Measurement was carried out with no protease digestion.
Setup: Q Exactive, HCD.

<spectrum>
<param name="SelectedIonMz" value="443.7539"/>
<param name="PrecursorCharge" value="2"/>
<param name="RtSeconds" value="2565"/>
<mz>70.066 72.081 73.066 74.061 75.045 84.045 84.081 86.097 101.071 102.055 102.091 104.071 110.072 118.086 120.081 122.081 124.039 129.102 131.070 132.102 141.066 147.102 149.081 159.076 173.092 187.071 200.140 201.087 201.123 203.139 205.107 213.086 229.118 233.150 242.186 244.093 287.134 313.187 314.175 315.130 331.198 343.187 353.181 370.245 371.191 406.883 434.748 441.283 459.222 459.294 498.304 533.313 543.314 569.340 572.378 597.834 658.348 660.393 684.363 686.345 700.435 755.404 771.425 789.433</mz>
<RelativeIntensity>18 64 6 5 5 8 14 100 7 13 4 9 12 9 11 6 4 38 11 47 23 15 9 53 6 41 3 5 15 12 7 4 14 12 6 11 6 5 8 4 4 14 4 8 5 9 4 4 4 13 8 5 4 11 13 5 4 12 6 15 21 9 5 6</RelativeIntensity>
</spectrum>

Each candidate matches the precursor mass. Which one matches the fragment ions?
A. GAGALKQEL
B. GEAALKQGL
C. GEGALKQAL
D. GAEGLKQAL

Choice C (GEGALKQAL). Matches (b and y ions) = 3 for A, 4 for B, 11 for C and 8 for D.

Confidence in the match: 0.99
Annotated peaks:
86.097 imm(L/I)
159.076 a2
132.102 y1
187.071 b2
700.435 y7
84.081 imm(K-NH3)
102.055 imm(E)
459.294 y4
572.378 y5
203.139 y2
244.093 b3
755.404 b8
314.175 y3-NH3
84.045 imm(E-H2O)
370.245 int LKQ
101.071 imm(Q)
242.186 int LK
287.134 a4
684.363 b7
371.191 int EGAL
313.187 y3-H2O
315.130 b4
434.748 precursor-H2O^2
441.283 y4-H2O
331.198 y3